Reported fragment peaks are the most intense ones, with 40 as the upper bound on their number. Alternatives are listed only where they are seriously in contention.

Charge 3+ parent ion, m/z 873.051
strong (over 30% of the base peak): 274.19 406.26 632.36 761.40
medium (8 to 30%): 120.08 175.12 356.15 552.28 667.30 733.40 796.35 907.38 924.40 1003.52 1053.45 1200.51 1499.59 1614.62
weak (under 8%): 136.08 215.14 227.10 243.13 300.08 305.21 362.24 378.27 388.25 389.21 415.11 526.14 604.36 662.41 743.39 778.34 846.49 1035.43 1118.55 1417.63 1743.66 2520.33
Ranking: {"[+304.2071]-TPEELEDDS[-18.0106]DFEQEDYDVR": 0.75, "[+304.2071]-TPEELEDD[-18.0106]SDFEQEDYDVR": 0.05, "[+304.2071]-TPEELEDDSD[-18.0106]FEQEDYDVR": 0.05}
Source protein: Catenin alpha-2 (Ctnna2, A0ABK0LFY4)
Residues: 645-663
Neutral mass: 2616.131 Da
Fragment matches (first sequence): 175.12 y1 | 274.19 y2 | 389.21 y3 | 552.28 y4 | 667.30 y5 | 796.35 y6 | 924.40 y7 | 1053.45 y8 | 1200.51 y9 | 1499.59 y12 | 1614.62 y13 | 1743.66 y14 | 406.26 b1 | 632.36 b3 | 761.40 b4 | 1003.52 b6 | 1118.55 b7 | 1417.63 b10 | 778.34 y6-H2O | 907.38 y7-NH3 | 1035.43 y8-H2O | 743.39 b4-H2O | 378.27 a1 | 604.36 a3 | 733.40 a4 | 215.14 int. EL-CO | 227.10 int. PE | 243.13 int. EL | 300.08 int. DDS[-18.0106] | 356.15 int. PEE | 415.11 int. DDS[-18.0106]D | 120.08 imm. F | 136.08 imm. Y | 305.21 whole tag

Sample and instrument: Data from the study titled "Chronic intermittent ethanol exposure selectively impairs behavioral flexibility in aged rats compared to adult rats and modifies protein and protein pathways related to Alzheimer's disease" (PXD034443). The sample originates from Rattus norvegicus. Conditions of this sample: material: hippocampus; time: aged (70 weeks old at start); extract: phosphopeptide enrichment; tmt mix: ethanol gavage and water gavage rats; fraction: 11. Enzyme: trypsin. Source instrument: Q Exactive HF.